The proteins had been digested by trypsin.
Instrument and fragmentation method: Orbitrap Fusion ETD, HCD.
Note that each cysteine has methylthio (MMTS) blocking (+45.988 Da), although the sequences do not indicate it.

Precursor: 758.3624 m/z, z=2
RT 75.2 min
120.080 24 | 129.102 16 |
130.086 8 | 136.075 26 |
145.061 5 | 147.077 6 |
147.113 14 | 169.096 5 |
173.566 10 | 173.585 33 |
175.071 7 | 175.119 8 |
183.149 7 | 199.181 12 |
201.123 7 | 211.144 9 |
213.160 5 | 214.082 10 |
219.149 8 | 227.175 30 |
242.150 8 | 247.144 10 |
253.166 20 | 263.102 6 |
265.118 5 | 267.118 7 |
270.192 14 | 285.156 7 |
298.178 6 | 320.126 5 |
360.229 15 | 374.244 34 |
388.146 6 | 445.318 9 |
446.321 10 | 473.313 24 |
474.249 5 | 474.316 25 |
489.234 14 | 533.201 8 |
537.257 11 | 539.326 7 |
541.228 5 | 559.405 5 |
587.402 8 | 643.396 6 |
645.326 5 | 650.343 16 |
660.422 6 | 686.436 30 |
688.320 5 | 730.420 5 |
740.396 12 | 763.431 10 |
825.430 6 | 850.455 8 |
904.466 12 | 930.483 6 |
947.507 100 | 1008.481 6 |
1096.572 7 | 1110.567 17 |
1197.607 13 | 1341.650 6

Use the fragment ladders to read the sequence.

The 2+ precursor ion, m/z 758.3624, has neutral mass 1514.710 Da.

With water plus a proton (19.018) as the starting point, the y ladder from the C-terminus reads:
y1 147.113: +128.095 = K
y ion 537.257: +390.144 = an unassigned stretch
y ion 650.343: +113.086 = L/I
y ion 763.431: +113.088 = L/I
y ion 850.455: +87.024 = S
y ion 947.507: +97.052 = P
y ion 1110.567: +163.060 = Y
y ion 1197.607: +87.040 = S
y ion 1341.650: +144.043 = perhaps G + S (order unknown)
From the final y ion to the full peptide (MH+): 174.07 = possibly S + S

That gives <gap 174.07><gap 144.043>SYPSLL<gap 390.144>K; these steps do not settle the rest. L stands for leucine or isoleucine, which have the same mass.

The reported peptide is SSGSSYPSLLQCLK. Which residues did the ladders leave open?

Gap 174.07 -> SS (174.064)
Gap 144.043 -> GS (144.053)
Gap 390.144 -> QC(+45.99)L (390.140)
Its calculated mass is 1514.711 Da, and the precursor gives 1514.710.

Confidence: 99%
Peaks accounted for: y1-H2O = 129.102, y1-NH3 = 130.086, Imm-Y = 136.075, a2 = 147.077, y1 = 147.113, b2 = 175.071, b3-H2O = 214.082, int. PSL = 298.178, b5-H2O = 388.146, y8^2 = 474.249, y4 = 537.257, y5 = 650.343, int. PSLLQC = 688.320, y6 = 763.431, y7 = 850.455, y8-NH3 = 930.483, y8 = 947.507, y9 = 1110.567, y10 = 1197.607, y12 = 1341.650